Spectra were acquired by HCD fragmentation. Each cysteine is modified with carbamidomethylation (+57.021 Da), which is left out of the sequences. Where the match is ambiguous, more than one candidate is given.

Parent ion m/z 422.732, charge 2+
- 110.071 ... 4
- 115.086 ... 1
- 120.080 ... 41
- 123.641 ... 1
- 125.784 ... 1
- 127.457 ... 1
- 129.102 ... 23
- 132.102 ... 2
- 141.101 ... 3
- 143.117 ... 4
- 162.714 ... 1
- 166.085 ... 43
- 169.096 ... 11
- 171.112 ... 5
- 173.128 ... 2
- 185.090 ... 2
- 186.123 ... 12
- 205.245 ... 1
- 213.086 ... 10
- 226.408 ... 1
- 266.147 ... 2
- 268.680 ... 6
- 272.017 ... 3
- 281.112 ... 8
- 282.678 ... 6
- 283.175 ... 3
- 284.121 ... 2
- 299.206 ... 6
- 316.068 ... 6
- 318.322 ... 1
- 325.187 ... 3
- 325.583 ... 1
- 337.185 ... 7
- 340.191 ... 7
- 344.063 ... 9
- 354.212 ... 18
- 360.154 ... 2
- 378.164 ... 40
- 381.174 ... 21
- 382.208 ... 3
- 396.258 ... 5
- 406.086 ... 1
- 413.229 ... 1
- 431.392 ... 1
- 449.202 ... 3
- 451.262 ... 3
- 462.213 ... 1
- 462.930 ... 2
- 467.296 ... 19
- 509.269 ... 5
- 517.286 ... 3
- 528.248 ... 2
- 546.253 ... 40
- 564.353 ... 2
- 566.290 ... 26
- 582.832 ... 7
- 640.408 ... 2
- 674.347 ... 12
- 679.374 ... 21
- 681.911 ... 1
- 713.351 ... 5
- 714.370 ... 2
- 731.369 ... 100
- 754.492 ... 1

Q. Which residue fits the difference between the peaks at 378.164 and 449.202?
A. Spacing 71.038 -> alanine (A), residue mass 71.037.

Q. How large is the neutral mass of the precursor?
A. First m/z − 1.00728, then × 2: 843.449 Da.

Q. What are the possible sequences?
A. IGKPAPDF
ID confidence: 0.99

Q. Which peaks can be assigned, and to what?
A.
- 731.369: y7
- 166.085: y1
- 120.080: immonium F
- 546.253: y5
- 378.164: y3
- 381.174: int. PAPD
- 679.374: b7
- 467.296: b5
- 354.212: int. GKPA
- 186.123: int. GK
- 674.347: y6
- 169.096: int. PA
- 213.086: int. PD
- 281.112: y2
- 340.191: b7^2
- 282.678: b6^2
- 299.206: b3
- 171.112: b2
- 396.258: b4
- 143.117: a2
- 449.202: y4
- 283.175: int. GKP
- 141.101: int. PA-28
- 185.090: int. PD-28
- 284.121: int. APD
- 266.147: int. PAP
- 564.353: b6
- 360.154: y3-18
- 528.248: y5-18

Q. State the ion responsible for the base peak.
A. Assignment for m/z 731.369: y7, i.e. the last 7 residues (GKPAPDF), charge 1+.

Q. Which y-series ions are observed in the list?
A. y1, y2, y3, y4, y5, y6 and y7.